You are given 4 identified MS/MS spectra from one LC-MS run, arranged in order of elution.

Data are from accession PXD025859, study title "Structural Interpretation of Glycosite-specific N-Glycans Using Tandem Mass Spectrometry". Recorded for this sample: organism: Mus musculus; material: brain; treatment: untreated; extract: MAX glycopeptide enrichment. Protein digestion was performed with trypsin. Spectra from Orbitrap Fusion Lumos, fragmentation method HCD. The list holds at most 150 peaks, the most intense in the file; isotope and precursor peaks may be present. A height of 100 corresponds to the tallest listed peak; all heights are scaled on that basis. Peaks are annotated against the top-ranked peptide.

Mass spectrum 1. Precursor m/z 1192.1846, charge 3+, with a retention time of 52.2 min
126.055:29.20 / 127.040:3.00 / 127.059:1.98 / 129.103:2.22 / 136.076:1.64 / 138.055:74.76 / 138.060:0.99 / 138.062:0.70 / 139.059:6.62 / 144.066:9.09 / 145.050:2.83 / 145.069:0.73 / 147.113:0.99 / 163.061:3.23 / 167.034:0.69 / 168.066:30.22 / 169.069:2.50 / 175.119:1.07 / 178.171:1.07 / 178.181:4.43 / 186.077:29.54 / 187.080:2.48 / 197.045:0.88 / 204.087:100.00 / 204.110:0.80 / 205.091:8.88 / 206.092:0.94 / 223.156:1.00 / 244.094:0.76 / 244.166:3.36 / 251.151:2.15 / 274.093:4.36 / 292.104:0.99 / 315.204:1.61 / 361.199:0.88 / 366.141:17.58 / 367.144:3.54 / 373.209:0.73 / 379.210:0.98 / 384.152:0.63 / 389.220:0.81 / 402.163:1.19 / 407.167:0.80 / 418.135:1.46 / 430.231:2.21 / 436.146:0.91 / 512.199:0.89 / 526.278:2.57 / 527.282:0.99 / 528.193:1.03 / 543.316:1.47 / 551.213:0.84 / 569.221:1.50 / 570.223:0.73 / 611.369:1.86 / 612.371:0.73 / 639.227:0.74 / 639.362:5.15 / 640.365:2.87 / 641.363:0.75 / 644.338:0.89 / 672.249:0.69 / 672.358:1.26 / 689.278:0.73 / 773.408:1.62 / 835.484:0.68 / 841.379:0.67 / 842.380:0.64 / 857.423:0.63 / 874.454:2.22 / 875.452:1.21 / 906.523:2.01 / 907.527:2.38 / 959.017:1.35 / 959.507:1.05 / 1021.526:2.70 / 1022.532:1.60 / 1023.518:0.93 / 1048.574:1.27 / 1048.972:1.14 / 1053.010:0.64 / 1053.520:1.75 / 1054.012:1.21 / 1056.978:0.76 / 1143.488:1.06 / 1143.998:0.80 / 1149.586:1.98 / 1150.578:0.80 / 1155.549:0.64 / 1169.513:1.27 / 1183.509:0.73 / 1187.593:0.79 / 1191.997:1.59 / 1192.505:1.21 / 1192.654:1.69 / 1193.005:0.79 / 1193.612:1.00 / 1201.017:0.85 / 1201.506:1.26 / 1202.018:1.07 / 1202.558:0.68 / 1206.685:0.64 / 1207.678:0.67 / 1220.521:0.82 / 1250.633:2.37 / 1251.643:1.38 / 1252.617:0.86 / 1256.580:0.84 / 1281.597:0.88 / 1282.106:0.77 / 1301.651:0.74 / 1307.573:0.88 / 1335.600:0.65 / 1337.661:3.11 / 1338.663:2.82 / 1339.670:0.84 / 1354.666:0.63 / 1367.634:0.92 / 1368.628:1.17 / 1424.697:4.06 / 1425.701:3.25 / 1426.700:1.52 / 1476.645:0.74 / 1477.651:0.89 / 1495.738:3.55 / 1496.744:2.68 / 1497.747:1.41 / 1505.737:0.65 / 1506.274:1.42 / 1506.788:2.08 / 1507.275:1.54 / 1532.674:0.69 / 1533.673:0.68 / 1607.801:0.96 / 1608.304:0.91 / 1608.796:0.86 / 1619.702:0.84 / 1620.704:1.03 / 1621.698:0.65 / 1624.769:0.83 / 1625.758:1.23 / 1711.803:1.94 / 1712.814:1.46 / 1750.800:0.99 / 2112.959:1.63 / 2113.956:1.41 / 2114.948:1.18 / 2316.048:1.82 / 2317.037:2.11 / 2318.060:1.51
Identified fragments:
  244.166 y2
  315.204 y3
  430.231 y4
  543.316 y5
  672.358 y6
  773.408 y7
  874.454 y8
  1021.526 y9
  1149.586 y10
  1250.633 y11
  1337.661 y12
  1424.697 y13
  1495.738 y14
  1711.803 y16
  402.163 b4
  129.103 y1-H2O
  138.055 ox HexNAc fragment
  144.066 ox HexNAc fragment
  168.066 ox HexNAc-2H2O
  186.077 ox HexNAc-H2O
  204.087 ox HexNAc
  366.141 ox HexHexNAc
  528.193 ox Hex2HexNAc
  2112.959 Y0
  2316.048 Y1
  244.094 NE internal
  139.059 ox HexNAc fragment M+1
  145.069 ox HexNAc fragment M+1
  169.069 ox HexNAc-2H2O M+1
  187.080 ox HexNAc-H2O M+1
  205.091 ox HexNAc M+1
  206.092 ox HexNAc M+2
  367.144 ox HexHexNAc M+1
  875.452 y8 M+1
  1022.532 y9 M+1
  1251.643 y11 M+1
  1338.663 y12 M+1
  1339.670 y12 M+2
  1425.701 y13 M+1
  1426.700 y13 M+2
  1496.744 y14 M+1
  1497.747 y14 M+2
  1712.814 y16 M+1
  2113.956 Y0 M+1
  2114.948 Y0 M+2
  2317.037 Y1 M+1
Rank 1: GTNESEASSTQFTTEIDAPK, glycosylated (about 1461 Da of glycan, composition uncertain), taking the precursor as the M+1 isotope peak (0.90)

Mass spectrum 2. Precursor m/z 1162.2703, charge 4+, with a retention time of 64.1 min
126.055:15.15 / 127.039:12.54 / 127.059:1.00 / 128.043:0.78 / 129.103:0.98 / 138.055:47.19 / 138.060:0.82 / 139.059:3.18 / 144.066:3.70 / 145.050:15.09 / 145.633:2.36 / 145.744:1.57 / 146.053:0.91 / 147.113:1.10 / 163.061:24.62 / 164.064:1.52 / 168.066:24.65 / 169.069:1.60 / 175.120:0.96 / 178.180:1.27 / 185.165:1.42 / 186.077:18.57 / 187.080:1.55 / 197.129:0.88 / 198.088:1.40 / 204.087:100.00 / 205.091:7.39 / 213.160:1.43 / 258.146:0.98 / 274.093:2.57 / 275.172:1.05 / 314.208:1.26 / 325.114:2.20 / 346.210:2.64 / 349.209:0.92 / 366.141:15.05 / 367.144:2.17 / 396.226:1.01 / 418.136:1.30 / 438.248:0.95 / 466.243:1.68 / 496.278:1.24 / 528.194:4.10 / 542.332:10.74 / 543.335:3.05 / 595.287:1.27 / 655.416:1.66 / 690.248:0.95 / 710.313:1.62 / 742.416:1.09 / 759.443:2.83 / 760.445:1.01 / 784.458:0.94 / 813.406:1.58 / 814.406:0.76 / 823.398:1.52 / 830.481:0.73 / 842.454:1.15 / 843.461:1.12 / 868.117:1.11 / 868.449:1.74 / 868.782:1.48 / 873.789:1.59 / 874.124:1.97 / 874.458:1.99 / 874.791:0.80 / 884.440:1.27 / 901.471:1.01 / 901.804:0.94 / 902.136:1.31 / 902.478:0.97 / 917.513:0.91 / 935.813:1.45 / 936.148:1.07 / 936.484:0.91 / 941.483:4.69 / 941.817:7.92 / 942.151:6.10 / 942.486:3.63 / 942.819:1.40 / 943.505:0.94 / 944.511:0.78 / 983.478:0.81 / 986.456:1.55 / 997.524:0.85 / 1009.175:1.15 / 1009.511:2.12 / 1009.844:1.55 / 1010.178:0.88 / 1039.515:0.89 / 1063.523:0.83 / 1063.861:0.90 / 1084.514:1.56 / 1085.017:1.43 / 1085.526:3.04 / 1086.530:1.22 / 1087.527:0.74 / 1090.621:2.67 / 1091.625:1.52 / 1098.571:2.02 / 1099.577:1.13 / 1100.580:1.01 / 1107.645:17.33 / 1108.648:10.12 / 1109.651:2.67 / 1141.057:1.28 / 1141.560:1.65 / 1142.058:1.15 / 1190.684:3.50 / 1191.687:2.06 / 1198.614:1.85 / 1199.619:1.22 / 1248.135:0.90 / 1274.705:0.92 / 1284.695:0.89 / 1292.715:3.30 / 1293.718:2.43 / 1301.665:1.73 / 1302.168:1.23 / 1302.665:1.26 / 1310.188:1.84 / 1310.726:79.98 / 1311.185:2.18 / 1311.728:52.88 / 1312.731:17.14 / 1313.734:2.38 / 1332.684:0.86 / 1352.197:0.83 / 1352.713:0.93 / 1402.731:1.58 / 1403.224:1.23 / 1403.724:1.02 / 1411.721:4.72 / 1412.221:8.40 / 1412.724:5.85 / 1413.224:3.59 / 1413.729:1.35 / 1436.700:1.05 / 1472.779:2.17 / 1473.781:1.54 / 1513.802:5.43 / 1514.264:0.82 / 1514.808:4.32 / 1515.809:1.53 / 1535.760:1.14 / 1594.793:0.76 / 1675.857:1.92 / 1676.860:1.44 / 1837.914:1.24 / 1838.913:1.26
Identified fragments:
  147.113 y1
  275.172 y2
  346.210 y3
  542.332 y5
  655.416 y6
  466.243 b5
  595.287 b6
  710.313 b7
  823.398 b8
  986.456 b9
  1085.526 b10
  1198.614 b11
  129.103 y1-H2O
  198.088 b3-H2O
  438.248 a5
  138.055 ox HexNAc fragment
  144.066 ox HexNAc fragment
  168.066 ox HexNAc-2H2O
  186.077 ox HexNAc-H2O
  204.087 ox HexNAc
  366.141 ox HexHexNAc
  528.194 ox Hex2HexNAc
  873.789 Y0 3+
  941.483 Y1 3+
  1009.175 Y2 3+
  1310.188 Y0 2+
  1411.721 Y1 2+
  185.165 VL-CO internal
  197.129 PV internal
  213.160 VL internal
  396.226 PVAQ internal
  139.059 ox HexNAc fragment M+1
  169.069 ox HexNAc-2H2O M+1
  187.080 ox HexNAc-H2O M+1
  205.091 ox HexNAc M+1
  367.144 ox HexHexNAc M+1
  543.335 y5 M+1
  874.124 Y0 3+ M+1
  874.458 Y0 3+ M+2
  874.791 Y0 3+ M+3
  941.817 Y1 3+ M+1
  942.151 Y1 3+ M+2
  942.486 Y1 3+ M+3
  1009.511 Y2 3+ M+1
  1009.844 Y2 3+ M+2
  1010.178 Y2 3+ M+3
  1086.530 b10 M+1
  1087.527 b10 M+2
  1199.619 b11 M+1
  1412.221 Y1 2+ M+1
  1412.724 Y1 2+ M+2
  1413.224 Y1 2+ M+3
Rank 1: GSALHEDIYVLHDN[Glycan:HexNAc2Hex10]GTLEIPVAQK (0.90)
Theoretical neutral mass: 4645.0210 Da
Source protein: Neuronal cell adhesion molecule (Nrcam, Q810U4)

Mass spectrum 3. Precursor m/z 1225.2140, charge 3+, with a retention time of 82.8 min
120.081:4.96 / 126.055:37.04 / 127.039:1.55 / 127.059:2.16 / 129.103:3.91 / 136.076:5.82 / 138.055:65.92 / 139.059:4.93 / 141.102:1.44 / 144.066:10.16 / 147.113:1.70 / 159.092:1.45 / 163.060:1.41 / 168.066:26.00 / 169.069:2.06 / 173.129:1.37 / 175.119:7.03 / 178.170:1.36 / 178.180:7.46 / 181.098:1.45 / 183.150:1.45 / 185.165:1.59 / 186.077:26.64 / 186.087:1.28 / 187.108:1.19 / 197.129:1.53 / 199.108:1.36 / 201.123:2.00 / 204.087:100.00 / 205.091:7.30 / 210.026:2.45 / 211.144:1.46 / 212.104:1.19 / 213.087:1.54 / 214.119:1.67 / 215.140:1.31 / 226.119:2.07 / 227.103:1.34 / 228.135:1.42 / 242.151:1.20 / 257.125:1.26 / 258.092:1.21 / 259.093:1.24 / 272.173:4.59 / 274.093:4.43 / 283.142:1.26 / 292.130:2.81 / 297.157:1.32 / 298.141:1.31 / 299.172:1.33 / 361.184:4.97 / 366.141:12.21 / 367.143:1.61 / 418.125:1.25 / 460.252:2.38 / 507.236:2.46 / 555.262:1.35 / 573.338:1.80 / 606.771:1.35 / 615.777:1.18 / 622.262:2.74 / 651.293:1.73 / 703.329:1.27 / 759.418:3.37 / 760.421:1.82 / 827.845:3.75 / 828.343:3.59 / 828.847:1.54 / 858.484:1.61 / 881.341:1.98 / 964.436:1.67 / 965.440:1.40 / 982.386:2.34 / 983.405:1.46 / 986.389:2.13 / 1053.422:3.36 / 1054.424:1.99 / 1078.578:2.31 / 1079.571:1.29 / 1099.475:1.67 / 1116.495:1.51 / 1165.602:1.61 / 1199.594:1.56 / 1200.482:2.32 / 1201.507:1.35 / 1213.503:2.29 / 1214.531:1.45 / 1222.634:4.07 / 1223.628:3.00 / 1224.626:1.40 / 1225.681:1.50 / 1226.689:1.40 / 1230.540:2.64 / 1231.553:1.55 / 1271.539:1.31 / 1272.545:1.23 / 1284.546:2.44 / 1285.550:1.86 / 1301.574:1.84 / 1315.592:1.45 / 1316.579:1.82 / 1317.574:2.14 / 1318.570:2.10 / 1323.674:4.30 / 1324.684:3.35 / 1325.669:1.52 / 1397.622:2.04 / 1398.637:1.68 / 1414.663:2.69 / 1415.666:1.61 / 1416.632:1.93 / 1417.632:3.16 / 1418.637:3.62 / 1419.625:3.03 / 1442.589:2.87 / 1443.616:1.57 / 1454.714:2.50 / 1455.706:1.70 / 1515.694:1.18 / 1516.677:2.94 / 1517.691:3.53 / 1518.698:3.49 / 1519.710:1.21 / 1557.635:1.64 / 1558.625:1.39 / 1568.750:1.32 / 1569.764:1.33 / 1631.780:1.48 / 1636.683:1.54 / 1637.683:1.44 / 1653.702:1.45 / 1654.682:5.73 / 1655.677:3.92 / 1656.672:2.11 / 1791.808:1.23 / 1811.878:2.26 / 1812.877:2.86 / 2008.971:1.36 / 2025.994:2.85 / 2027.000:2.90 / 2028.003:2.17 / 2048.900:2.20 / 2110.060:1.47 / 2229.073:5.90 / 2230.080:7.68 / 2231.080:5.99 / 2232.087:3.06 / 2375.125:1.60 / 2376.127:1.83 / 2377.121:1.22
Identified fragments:
  175.119 y1
  361.184 y3
  181.098 y3 2+
  460.252 y4
  573.338 y5
  759.418 y6
  858.484 y7
  1078.578 y9
  1165.602 y10
  1222.634 y11
  1323.674 y12
  1454.714 y13
  1568.750 y14
  1812.877 y16
  214.119 b3
  555.262 b6-NH3
  138.055 ox HexNAc fragment
  144.066 ox HexNAc fragment
  168.066 ox HexNAc-2H2O
  186.077 ox HexNAc-H2O
  204.087 ox HexNAc
  366.141 ox HexHexNAc
  2025.994 Y0
  2229.073 Y1
  2375.125 Y1+Fuc
  228.135 LN internal
  136.076 immonium Y
  159.092 immonium W
  139.059 ox HexNAc fragment M+1
  169.069 ox HexNAc-2H2O M+1
  205.091 ox HexNAc M+1
  367.143 ox HexHexNAc M+1
  760.421 y6 M+1
  1223.628 y11 M+1
  1224.626 y11 M+2
  1324.684 y12 M+1
  1455.706 y13 M+1
  1569.764 y14 M+1
  2027.000 Y0 M+1
  2028.003 Y0 M+2
  2230.080 Y1 M+1
  2231.080 Y1 M+2
  2232.087 Y1 M+3
  2376.127 Y1+Fuc M+1
  2377.121 Y1+Fuc M+2
Rank 1: AAAMLN[Glycan:HexNAc5Hex3Fuc1]MTGSGYVWLVGER (0.90)
Theoretical neutral mass: 3672.5944 Da

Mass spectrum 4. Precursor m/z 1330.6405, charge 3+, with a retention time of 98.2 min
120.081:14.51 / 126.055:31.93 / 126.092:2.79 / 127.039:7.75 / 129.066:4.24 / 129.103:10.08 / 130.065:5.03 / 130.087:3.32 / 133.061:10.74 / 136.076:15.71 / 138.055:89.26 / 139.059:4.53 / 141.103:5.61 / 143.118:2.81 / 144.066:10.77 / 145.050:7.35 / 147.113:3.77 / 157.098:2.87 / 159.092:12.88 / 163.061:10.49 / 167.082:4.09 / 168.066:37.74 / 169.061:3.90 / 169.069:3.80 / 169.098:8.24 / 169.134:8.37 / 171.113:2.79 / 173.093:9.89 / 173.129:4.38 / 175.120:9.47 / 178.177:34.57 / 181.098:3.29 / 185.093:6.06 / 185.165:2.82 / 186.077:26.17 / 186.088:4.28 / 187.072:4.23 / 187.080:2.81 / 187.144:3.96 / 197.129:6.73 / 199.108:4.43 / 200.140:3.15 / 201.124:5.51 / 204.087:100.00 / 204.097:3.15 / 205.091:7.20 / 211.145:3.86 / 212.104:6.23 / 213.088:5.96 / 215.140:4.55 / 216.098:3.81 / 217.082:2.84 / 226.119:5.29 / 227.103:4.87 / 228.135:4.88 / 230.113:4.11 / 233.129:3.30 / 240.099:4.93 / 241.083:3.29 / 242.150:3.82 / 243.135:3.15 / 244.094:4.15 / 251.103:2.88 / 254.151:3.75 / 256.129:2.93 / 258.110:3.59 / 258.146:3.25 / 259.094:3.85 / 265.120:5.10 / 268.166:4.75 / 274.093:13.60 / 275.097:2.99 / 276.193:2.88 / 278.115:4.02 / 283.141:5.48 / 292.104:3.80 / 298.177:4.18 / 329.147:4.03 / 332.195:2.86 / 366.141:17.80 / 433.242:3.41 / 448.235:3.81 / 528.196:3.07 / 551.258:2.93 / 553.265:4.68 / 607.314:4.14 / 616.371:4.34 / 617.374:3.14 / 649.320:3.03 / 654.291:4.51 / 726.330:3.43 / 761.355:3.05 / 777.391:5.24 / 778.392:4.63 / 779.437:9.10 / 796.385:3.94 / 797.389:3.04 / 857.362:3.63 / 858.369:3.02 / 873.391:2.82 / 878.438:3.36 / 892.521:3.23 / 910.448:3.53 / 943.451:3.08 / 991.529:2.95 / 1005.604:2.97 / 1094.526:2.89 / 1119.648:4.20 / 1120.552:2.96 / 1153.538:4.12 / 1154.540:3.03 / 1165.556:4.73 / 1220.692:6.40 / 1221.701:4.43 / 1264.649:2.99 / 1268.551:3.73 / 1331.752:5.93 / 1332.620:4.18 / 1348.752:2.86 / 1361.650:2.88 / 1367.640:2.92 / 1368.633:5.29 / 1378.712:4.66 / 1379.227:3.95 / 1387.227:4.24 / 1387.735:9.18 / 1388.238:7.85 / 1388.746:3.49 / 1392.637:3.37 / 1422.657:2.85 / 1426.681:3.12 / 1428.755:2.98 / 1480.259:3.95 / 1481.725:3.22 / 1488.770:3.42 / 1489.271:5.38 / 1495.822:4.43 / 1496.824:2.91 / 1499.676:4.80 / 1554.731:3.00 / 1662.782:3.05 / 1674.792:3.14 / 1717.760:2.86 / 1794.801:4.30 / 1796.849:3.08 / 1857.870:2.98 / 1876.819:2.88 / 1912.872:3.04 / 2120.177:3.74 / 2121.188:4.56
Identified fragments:
  147.113 y1
  616.371 y5
  779.437 y6
  892.521 y7
  1119.648 y9
  1220.692 y10
  1495.822 y12
  2120.177 y18
  244.094 b2
  654.291 b6
  1165.556 b11
  777.391 b14 2+
  129.103 y1-H2O
  130.087 y1-NH3
  258.146 y2-H2O
  216.098 a2
  138.055 ox HexNAc fragment
  144.066 ox HexNAc fragment
  168.066 ox HexNAc-2H2O
  186.077 ox HexNAc-H2O
  204.087 ox HexNAc
  366.141 ox HexHexNAc
  1387.227 Y0 2+
  1488.770 Y1 2+
  141.103 AP-CO internal
  169.098 AP internal
  173.093 TA internal
  187.144 IT-CO internal
  197.129 IT-H2O internal
  200.140 NL-CO internal
  211.145 PI internal
  212.104 QT-H2O internal
  215.140 IT internal
  228.135 NL internal
  230.113 QT internal
  243.135 LE internal
  278.115 YN internal
  120.081 immonium F
  136.076 immonium Y
  139.059 ox HexNAc fragment M+1
  169.069 ox HexNAc-2H2O M+1
  187.080 ox HexNAc-H2O M+1
  205.091 ox HexNAc M+1
  617.374 y5 M+1
  1221.701 y10 M+1
  1387.735 Y0 2+ M+1
  1388.238 Y0 2+ M+2
  1388.746 Y0 2+ M+3
  1489.271 Y1 2+ M+1
  1496.824 y12 M+1
  2121.188 y18 M+1
Rank 1: NETHTAPITEALFQTNLIYNLLEK, glycosylated (about 1216 Da of glycan, composition uncertain) (0.90)